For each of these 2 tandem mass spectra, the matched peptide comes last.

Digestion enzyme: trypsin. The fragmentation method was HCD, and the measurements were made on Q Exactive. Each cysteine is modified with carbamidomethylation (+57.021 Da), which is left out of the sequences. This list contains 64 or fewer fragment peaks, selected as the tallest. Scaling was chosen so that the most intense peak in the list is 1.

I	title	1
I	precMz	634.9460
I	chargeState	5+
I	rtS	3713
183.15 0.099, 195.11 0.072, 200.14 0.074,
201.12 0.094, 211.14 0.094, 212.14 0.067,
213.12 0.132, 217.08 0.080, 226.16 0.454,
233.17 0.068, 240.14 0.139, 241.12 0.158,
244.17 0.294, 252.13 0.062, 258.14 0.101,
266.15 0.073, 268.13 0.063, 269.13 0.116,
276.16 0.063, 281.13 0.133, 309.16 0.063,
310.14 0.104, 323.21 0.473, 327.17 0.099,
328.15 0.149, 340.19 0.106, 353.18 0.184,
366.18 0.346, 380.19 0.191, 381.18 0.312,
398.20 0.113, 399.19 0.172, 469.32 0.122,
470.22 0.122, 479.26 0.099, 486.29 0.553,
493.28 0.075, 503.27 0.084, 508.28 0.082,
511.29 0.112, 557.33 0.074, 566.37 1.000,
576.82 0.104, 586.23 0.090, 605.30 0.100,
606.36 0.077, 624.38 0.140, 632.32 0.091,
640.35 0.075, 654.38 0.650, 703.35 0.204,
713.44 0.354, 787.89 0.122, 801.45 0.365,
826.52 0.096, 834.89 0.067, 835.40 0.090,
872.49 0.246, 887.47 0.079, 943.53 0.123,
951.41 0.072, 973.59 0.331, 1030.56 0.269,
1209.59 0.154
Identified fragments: 244.17 (y2+), 469.32 (y4+), 566.37 (y5+), 713.44 (y6+), 826.52 (y7+), 973.59 (y8+), 211.14 (b2+), 624.38 (b6+), 1209.59 (b12+), 605.30 (b12++), 787.89 (b16++), 226.16 (y2-H2O+), 606.36 (b6-H2O+), 801.45 (b8-NH3+), 183.15 (a2+), 252.13 (internal PPG), 269.13 (internal PGN), 323.21 (internal PKP), 353.18 (internal TPPG), 366.18 (internal PPGN), 479.26 (internal PPGNI), 511.29 (internal PKPST), 586.23 (internal PPGSSC)
Best hit: IPKPSTPPGSSCPPGNILGGPSVFIFPPKPK
Conf.: 90%
Precursor mass error: -2.0 ppm

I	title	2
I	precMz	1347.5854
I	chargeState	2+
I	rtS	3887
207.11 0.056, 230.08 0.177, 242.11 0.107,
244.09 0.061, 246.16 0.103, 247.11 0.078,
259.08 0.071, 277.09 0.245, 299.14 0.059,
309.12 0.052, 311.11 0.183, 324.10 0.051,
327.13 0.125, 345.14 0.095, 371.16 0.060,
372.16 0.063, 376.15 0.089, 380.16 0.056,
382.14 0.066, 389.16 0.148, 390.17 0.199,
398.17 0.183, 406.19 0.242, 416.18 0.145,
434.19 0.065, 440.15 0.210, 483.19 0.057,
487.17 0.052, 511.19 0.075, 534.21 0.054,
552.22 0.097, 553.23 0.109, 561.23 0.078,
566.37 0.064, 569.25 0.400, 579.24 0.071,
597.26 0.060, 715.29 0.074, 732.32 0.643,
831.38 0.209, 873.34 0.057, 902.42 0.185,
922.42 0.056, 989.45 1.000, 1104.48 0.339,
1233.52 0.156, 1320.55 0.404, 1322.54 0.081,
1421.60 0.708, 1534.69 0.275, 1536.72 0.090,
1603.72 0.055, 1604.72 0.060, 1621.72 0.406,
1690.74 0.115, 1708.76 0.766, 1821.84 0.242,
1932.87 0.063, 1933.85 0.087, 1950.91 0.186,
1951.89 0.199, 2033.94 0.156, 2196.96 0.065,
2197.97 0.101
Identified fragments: 246.16 (y2+), 406.19 (y3+), 569.25 (y4+), 732.32 (y5+), 831.38 (y6+), 902.42 (y7+), 989.45 (y8+), 1104.48 (y9+), 1233.52 (y10+), 1320.55 (y11+), 1421.60 (y12+), 1534.69 (y13+), 1621.72 (y14+), 1708.76 (y15+), 1821.84 (y16+), 434.19 (b5+), 597.26 (b6+), 873.34 (b8+), 389.16 (y3-NH3+), 552.22 (y4-NH3+), 715.29 (y5-NH3+), 1603.72 (y14-H2O+), 1690.74 (y15-H2O+), 1932.87 (y17-H2O+), 1933.85 (y17-NH3+), 244.09 (b3-H2O+), 345.14 (b4-H2O+), 416.18 (b5-H2O+), 579.24 (b6-H2O+), 922.42 (b9-CH4SO+), 259.08 (internal M[+15.9949]E-H2O), 277.09 (internal M[+15.9949]E), 311.11 (internal YM[+15.9949]), 324.10 (internal YC), 372.16 (internal M[+15.9949]EL-H2O), 382.14 (internal AYM[+15.9949]), 390.17 (internal M[+15.9949]EL), 440.15 (internal YM[+15.9949]E), 483.19 (internal TAYM[+15.9949]), 487.17 (internal YYC), 511.19 (internal AYM[+15.9949]E), 553.23 (internal YM[+15.9949]EL), 1604.72 (y14-H2O+ 13C)
Best hit: SSSTAYM[+15.9949]ELSSLTSEDSAVYYCAR
Conf.: 99%
Precursor mass error: +3.3 ppm